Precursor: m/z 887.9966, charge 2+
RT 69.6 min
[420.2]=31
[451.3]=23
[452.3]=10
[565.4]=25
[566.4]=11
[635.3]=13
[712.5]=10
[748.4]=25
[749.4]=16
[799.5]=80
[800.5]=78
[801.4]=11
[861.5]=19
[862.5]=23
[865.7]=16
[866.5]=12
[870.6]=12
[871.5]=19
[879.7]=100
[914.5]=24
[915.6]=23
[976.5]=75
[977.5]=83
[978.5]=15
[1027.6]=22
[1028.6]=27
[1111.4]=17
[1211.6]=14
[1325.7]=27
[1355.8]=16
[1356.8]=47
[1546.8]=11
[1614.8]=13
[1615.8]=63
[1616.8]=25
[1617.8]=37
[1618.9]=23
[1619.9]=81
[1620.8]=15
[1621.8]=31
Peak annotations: 451.3 is y_1 +K(+304.21), 565.4 is y_2 +N, 712.5 is y_3 +F, 799.5 is y_4 +S, 914.5 is y_5 +D, 1027.6 is y_6 +L, 1355.8 is y_9 +NTI, 420.2 is b_1 +(+304.21)-D, 635.3 is b_3 +NT, 748.4 is b_4 +I, 861.5 is b_5 +L, 976.5 is b_6 +D, 566.4 is y_2 M+1, 749.4 is b_4 M+1
Possible peptides:
1. (+304.21)-DNTILDSFNK(+304.21)	0.99
Mods: a TMTpro tag on the N-terminus and a TMTpro tag on K10
Molecular formula: C66[13C]14H129N15[15N]4O25
Precursor mass error: +1.6 ppm
Bond coverage: 8 of 9
Source protein: Synapse-associated protein of 47 kDa (Sap47, Q960T2)
Residues: 236-245
Protein's organism: Drosophila melanogaster
Neutral mass: 1773.979 Da

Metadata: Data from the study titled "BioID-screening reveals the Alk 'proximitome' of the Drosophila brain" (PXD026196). Biological source: Drosophila melanogaster. The study maps proteins in proximity to the receptor tyrosine kinase Alk in the Drosophila larval brain by in vivo proximity labelling with BirA*, TurboID and miniTurbo fused to endogenous Alk via CRISPR/Cas9 knock-in. Biotinylated proteins were enriched on streptavidin and quantified by multiplexed TMTpro LC-MS/MS against control brains. Recorded for this sample: material: larval brain; extract: streptavidin pull-down of biotinylated proteins. The protease used was trypsin. Spectra were acquired by CID fragmentation; the instrument was Orbitrap Fusion Lumos. Low-resolution MS/MS; allow 0.5 m/z on fragment masses.